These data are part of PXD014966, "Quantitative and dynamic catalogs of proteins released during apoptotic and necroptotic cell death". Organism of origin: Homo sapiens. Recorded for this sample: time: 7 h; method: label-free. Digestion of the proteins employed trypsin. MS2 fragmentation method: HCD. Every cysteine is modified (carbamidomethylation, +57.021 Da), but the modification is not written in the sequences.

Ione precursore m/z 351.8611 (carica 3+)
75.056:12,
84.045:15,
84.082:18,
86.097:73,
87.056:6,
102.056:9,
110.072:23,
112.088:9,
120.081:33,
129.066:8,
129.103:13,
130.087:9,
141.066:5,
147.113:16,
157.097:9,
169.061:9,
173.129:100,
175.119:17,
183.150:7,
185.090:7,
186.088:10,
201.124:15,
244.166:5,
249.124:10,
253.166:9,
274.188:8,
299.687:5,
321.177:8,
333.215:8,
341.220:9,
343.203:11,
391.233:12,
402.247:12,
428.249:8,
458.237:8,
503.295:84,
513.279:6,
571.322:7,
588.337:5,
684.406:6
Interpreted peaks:
- 84.045: immonium Q-NH3
- 84.082: immonium K-NH3
- 86.097: immonium L/I
- 110.072: immonium H
- 129.103: y_1-H2O
- 130.087: y_1-NH3
- 147.113: y_1
- 169.061: b_2-NH3
- 186.088: b_2
- 321.177: y_3
- 391.233: y_7++
- 458.237: y_4
- 571.322: y_5
- 684.406: y_6
First choice: GQSPLLHSSK
Certainty: 99%
Formula: C45H76N14O15; Monoisotopic mass: 1052.5615 Da; Error: +0.0 ppm; Explained intensity: 35%; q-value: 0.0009; Protein match: Unconventional myosin-XVIIIa (MYO18A, Q92614); Residues: 914-923; Taxon: Homo sapiens; Observed mass: 1052.561 Da; Order not fixed by the main ion series: G1-Q2